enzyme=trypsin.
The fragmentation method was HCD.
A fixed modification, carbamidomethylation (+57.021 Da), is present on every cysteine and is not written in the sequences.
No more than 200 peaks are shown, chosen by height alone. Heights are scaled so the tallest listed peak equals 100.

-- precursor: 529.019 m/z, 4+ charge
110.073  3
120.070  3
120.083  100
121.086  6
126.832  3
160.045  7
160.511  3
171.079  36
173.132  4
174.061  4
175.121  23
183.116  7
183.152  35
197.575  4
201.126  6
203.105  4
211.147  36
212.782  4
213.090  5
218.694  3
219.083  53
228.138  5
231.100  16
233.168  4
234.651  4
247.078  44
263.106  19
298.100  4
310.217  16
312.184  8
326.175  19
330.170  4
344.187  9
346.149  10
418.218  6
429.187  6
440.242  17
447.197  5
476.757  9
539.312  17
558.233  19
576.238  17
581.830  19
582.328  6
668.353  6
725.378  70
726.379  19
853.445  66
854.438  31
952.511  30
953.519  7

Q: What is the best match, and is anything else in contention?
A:
#1 DMVTELFDPLVQGEVQHR (very strong)

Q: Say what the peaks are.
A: immonium H (110.073); immonium F (120.083); immonium F iso1 (121.086); VT-CO internal (173.132); y_1+ (175.121); VT-H2O internal (183.116); PL-CO internal (183.152); VT internal (201.126); TE-CO internal (203.105); PL internal (211.147); DP internal (213.090); a_2+ (219.083); VQ internal (228.138); TE internal (231.100); b_2+ (247.078); FD internal (263.106); PLV internal (310.217); y_2+ (312.184); DPL internal (326.175); VTE internal (330.170); TEL internal (344.187); b_3+ (346.149); y_7-H2O++ (418.218); b_4-H2O+ (429.187); y_3+ (440.242); b_4+ (447.197); y_8++ (476.757); y_4+ (539.312); b_5-H2O+ (558.233); b_5+ (576.238); y_10++ (581.830); y_10++ iso1 (582.328); y_5+ (668.353); y_6+ (725.378); y_6+ iso1 (726.379); y_7+ (853.445); y_8+ (952.511); y_8+ iso1 (953.519)